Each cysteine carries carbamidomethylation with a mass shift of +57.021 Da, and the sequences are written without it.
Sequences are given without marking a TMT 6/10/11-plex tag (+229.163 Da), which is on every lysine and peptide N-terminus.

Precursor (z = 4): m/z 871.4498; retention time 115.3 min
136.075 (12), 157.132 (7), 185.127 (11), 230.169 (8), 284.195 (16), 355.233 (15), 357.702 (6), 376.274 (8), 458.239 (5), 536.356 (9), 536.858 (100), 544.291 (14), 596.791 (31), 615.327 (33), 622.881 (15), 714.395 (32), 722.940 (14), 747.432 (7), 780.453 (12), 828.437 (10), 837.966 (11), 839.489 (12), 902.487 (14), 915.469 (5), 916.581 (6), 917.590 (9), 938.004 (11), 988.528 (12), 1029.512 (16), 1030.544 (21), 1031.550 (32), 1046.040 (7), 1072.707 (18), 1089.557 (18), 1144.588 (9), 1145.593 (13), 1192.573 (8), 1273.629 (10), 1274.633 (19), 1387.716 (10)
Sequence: DAQAVNSNYLSDTAEDDSLGDPKLEK - high
Modifications: only the fixed ones | Molecular formula: C140[13C]12H243N34[15N]3O55 | Intensity explained: 60% | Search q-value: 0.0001 | Source protein: LDL receptor related protein associated protein 1 (LRPAP1, A0ABI7ZB08) | Position in protein: 229-254 | Order not fixed by the main ion series: D1-Q3, S18-L19, G20-D21, P22-E25
Explained peaks:
376.274,y1 +K
1072.707,y5
536.858,y5++
622.881,y7++ +GD
722.940,y9++ +SL
780.453,y10++ +D
837.966,y11++ +D
902.487,y12++ +E
938.004,y13++ +A
988.528,y14++ +T
1046.040,y15++ +D
1089.557,y16++ +S
544.291,b3 +DAQ
615.327,b4 +A
714.395,b5 +V
828.437,b6 +N
915.469,b7 +S
1029.512,b8 +N
1192.573,b9 +Y
136.075,Y immonium
230.169,intact tag

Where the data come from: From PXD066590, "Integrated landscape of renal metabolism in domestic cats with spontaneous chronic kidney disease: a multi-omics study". The sample was taken from Felis catus. Sample conditions: material: kidney cortex. Proteins were cut into peptides with trypsin. Spectra from Orbitrap Fusion Lumos.